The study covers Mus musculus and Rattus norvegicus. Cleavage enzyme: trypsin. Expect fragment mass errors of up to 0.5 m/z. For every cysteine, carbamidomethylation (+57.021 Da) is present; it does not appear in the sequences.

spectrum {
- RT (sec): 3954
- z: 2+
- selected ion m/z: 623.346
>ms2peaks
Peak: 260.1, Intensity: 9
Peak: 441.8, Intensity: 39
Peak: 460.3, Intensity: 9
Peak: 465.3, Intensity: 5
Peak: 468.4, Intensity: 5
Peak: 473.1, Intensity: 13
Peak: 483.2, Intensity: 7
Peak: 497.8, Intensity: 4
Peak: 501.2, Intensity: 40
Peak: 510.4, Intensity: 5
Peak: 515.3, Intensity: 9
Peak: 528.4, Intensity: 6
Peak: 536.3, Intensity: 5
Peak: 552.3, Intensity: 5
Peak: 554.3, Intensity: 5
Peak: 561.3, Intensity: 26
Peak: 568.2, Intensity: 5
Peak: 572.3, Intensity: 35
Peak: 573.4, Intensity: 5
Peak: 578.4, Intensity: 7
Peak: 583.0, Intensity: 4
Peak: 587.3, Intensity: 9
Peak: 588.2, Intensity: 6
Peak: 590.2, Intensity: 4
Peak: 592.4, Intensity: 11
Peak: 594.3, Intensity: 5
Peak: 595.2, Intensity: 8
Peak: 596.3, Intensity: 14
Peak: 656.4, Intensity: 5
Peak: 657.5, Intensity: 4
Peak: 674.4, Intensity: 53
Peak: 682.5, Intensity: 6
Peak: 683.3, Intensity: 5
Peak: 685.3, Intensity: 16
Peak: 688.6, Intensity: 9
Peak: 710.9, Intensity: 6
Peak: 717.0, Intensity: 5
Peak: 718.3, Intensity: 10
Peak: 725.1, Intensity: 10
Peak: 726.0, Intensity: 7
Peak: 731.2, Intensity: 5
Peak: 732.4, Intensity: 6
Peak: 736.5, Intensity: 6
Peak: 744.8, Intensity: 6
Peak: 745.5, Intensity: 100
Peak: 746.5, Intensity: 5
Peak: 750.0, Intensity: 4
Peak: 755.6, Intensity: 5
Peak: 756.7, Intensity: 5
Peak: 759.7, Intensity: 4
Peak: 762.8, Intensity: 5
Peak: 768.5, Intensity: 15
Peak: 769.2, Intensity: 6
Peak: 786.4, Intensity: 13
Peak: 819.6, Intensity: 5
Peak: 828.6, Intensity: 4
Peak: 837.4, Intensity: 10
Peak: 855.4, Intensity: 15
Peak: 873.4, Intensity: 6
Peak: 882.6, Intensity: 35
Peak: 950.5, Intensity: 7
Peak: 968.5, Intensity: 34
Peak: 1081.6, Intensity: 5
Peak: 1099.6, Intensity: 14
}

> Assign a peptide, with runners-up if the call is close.
MQLKATEPSLK (0.99)

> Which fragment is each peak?
674.4,y6
745.5,y7
873.4,y8
501.2,b4
572.3,b5
1099.6,b10
855.4,y8-H2O
483.2,b4-H2O
554.3,b5-H2O
968.5,b9-H2O
1081.6,b10-H2O
473.1,a4
260.1,b2 or y2
746.5,y7 isotope

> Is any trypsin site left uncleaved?
The missed-cleavage count is 1, with no cut after K4.

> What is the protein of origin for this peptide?
Neutral alpha-glucosidase AB (Ganab_predicted, A6HZX3, Rattus norvegicus), residues 44 to 54; the same sequence is also encoded elsewhere (other genes: 1).

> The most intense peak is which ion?
You are looking at y7 at m/z 745.5, which corresponds to the last 7 residues (ATEPSLK), charge 1+.